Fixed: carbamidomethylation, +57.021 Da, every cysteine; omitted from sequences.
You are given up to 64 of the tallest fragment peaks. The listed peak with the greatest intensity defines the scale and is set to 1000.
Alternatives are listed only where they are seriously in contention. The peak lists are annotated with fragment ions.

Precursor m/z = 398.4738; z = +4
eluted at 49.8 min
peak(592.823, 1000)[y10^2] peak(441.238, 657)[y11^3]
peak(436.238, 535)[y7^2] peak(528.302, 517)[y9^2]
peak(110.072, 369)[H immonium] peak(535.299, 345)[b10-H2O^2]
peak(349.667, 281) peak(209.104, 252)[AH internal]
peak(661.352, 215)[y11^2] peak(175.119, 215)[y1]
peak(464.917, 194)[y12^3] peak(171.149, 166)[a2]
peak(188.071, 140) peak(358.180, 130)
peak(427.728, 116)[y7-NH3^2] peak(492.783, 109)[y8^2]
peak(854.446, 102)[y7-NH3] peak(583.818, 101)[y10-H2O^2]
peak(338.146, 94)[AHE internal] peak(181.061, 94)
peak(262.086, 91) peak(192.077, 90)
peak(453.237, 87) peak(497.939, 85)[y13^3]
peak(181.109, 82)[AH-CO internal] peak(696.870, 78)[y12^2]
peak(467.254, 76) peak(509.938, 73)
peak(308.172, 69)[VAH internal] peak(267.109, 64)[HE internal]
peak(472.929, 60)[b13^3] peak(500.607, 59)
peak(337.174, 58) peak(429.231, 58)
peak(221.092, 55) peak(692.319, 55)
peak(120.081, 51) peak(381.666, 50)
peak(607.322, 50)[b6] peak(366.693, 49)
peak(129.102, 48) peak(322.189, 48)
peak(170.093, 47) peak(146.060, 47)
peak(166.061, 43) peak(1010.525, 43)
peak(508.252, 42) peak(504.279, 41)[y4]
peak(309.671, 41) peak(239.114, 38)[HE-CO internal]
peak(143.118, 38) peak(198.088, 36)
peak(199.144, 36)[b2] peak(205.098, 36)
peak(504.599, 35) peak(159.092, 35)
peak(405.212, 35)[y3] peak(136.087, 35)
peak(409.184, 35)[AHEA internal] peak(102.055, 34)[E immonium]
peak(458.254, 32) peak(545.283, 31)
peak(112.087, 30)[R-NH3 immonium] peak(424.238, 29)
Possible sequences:
* VVAHEALPNRVTER, 99%
PTMs: none
Calculated mass: 1589.8638 Da
Error: +1.4 ppm
Intensity explained: 73%
Bonds covered: 10 of 13
Stretches of unproven order: P8-R10, T12-E13

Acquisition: The origin of the sample is Homo sapiens. MS/MS fragmentation: HCD.